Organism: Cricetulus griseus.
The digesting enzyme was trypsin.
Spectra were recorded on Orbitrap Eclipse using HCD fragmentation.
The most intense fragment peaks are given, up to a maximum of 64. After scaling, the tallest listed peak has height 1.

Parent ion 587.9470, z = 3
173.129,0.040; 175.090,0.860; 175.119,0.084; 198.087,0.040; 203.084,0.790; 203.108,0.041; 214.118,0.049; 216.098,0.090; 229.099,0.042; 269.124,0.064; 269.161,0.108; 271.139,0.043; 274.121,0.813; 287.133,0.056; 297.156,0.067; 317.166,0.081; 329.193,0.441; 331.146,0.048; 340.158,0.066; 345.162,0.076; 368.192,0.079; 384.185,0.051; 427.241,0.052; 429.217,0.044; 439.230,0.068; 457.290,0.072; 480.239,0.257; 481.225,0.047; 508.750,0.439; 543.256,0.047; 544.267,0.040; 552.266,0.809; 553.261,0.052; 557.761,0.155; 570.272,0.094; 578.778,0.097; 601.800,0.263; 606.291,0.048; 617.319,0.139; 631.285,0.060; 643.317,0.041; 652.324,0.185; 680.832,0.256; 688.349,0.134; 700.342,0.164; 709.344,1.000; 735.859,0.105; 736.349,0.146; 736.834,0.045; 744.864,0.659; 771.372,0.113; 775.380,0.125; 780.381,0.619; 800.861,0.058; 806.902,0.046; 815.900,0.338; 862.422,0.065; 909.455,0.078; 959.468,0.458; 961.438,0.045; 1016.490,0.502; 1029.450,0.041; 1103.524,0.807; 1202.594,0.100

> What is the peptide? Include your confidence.
MAAAGGTVSGPSSAC(cam)KPGR
Certainty: 0.99

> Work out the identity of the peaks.
175.09 a2, 175.12 y1, 198.09 internal GGT-H2O, 203.08 b2, 214.12 internal AAA, 216.10 internal GGT, 271.14 internal AAAG, 274.12 b3, 287.13 internal AGGT, 317.17 a4, 329.19 y3, 345.16 b4, 457.29 y4, 480.24 y9(2+), 508.75 y10(2+), 543.26 y11-H2O(2+), 544.27 y18(3+), 552.27 y11(2+), 601.80 y12(2+), 617.32 y5, 631.29 internal PSSAC(cam)K, 643.32 y13-H2O(2+), 652.32 y13(2+), 680.83 y14(2+), 688.35 y6, 700.34 y15-H2O(2+), 709.34 y15(2+), 735.86 y16-H2O(2+), 736.35 y16-NH3(2+), 744.86 y16(2+), 771.37 y17-H2O(2+), 775.38 y7, 780.38 y17(2+), 806.90 y18-H2O(2+), 815.90 y18(2+), 862.42 y8, 959.47 y9, 1016.49 y10, 1103.52 y11, 1202.59 y12